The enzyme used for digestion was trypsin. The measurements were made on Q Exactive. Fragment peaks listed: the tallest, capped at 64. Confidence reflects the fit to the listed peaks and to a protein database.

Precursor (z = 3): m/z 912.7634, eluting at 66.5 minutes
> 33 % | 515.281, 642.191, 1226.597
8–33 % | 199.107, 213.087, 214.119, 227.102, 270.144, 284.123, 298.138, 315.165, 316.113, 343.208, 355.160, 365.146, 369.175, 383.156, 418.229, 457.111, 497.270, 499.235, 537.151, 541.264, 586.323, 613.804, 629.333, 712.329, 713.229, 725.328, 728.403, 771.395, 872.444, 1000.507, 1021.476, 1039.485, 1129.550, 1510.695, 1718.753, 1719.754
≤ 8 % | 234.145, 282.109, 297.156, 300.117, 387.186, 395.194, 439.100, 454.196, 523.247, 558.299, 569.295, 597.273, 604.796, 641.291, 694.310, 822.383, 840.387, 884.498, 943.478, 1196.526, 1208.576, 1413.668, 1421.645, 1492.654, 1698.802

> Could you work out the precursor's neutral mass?
2735.268 Da, where the mass equals 3 times (m/z − 1.00728).

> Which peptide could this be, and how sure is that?
1. AAATPEPAMAQPDSTAPEGATGQAPPSSK, 0.99

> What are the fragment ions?
y2: 234.15
y4: 418.23
y5: 515.28
y6: 586.32
y8: 771.40
y9: 872.44
y10: 943.48
y11: 1000.51
y12: 1129.55
y13: 1226.60
y13²⁺: 613.80
b3: 214.12
b4: 315.17
b6: 541.26
b9: 840.39
b11: 1039.49
b16: 1510.70
y5-H2O: 497.27
y6-NH3: 569.30
y13-H2O: 1208.58
y13-H2O²⁺: 604.80
b4-H2O: 297.16
b6-H2O: 523.25
b9-H2O: 822.38
b11-H2O: 1021.48
b15-H2O: 1421.65
b16-H2O: 1492.65
b18-H2O: 1718.75
b18-NH3: 1719.75
internal TP: 199.11
internal PD: 213.09
internal PE: 227.10
internal ATP: 270.14
internal PDS-H2O: 282.11
internal PEG: 284.12
internal EPA: 298.14
internal PDS: 300.12
internal APEG: 355.16
internal PPSS: 369.18
internal PEPA: 395.19
internal PAMAQ: 499.24
internal PEPAMA: 597.27

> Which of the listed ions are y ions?
y2, y4, y5, y6, y8, y9, y10, y11, y12 and y13.

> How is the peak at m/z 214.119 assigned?
The peak at m/z 214.119 belongs to b3, i.e. the first 3 residues (AAA), charge 1+.